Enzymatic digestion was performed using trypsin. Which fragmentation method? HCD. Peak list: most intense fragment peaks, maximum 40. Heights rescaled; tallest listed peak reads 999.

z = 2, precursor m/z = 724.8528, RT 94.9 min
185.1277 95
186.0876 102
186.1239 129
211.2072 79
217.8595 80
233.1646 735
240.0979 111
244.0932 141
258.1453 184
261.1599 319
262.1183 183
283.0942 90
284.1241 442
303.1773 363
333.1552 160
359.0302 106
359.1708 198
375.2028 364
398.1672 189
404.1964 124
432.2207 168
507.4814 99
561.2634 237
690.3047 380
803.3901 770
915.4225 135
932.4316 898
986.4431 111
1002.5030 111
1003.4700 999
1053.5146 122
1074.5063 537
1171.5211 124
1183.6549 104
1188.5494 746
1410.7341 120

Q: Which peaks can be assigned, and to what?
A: y2 303.1773 | y3 432.2207 | y4 561.2634 | y5 690.3047 | y6 803.3901 | y7 932.4316 | y8 1003.4700 | y9 1074.5063 | y10 1188.5494 | b2 261.1599 | b3 375.2028 | y8-NH3 986.4431 | y10-NH3 1171.5211 | a2 233.1646 | internal-NA 186.0876 | internal-FN 262.1183 | internal-FNA 333.1552 | internal-FNAA 404.1964

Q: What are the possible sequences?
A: LFNAAEIEEEQR (secure, 99%)

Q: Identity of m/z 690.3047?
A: mz=690.3047; ion=y5; description=the last 5 residues (EEEQR), charge 1+

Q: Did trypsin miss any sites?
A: No missed sites.